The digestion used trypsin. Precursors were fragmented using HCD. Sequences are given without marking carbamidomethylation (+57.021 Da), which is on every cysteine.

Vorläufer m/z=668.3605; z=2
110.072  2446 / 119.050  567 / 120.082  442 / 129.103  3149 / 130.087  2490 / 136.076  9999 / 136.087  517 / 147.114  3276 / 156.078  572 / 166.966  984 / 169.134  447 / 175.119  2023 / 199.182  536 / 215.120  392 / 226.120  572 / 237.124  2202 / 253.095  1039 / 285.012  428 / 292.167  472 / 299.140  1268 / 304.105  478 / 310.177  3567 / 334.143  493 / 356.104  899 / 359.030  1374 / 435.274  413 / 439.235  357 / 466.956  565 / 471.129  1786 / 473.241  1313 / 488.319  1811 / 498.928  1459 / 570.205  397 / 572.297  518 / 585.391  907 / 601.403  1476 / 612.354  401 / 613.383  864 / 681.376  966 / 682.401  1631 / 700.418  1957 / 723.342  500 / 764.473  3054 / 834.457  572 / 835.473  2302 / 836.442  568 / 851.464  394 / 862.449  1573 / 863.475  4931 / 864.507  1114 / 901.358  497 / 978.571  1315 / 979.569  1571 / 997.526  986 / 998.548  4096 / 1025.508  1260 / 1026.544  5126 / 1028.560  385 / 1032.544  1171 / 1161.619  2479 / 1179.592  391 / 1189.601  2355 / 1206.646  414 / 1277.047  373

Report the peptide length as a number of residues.
10 residues long.

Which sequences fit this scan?
- RFPVLSYYYK, probability 0.99

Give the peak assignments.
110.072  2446 ? / 119.050  567 ? / 120.082  442 immonium F / 129.103  3149 y1-H2O / 130.087  2490 y1-NH3 / 136.076  9999 immonium Y / 136.087  517 ? / 147.114  3276 y1 / 156.078  572 ? / 166.966  984 ? / 169.134  447 ? / 175.119  2023 ? / 199.182  536 ? / 215.120  392 ? / 226.120  572 ? / 237.124  2202 ? / 253.095  1039 ? / 285.012  428 ? / 292.167  472 y2-H2O / 299.140  1268 ? / 304.105  478 ? / 310.177  3567 y2 / 334.143  493 ? / 356.104  899 ? / 359.030  1374 ? / 435.274  413 ? / 439.235  357 ? / 466.956  565 ? / 471.129  1786 ? / 473.241  1313 y3 / 488.319  1811 ? / 498.928  1459 ? / 570.205  397 ? / 572.297  518 ? / 585.391  907 a5 / 601.403  1476 ? / 612.354  401 ? / 613.383  864 b5 / 681.376  966 ? / 682.401  1631 b6-H2O / 700.418  1957 b6 / 723.342  500 y5 / 764.473  3054 ? / 834.457  572 ? / 835.473  2302 ? / 836.442  568 ? / 851.464  394 ? / 862.449  1573 ? / 863.475  4931 b7 / 864.507  1114 ? / 901.358  497 ? / 978.571  1315 ? / 979.569  1571 ? / 997.526  986 ? / 998.548  4096 a8 / 1025.508  1260 ? / 1026.544  5126 b8 / 1028.560  385 ? / 1032.544  1171 y8 / 1161.619  2479 a9 / 1179.592  391 ? / 1189.601  2355 b9 / 1206.646  414 ? / 1277.047  373 ?

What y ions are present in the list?
y1, y2, y3, y5 and y8.

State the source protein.
Phosphatidylinositol-3-phosphate phosphatase MTMR7 (MTMR7, Q9Y216), residues 187 to 196.

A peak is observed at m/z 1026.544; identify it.
At m/z 1026.544 the ion is b8, which denotes the first 8 residues (RFPVLSYY), charge 1+.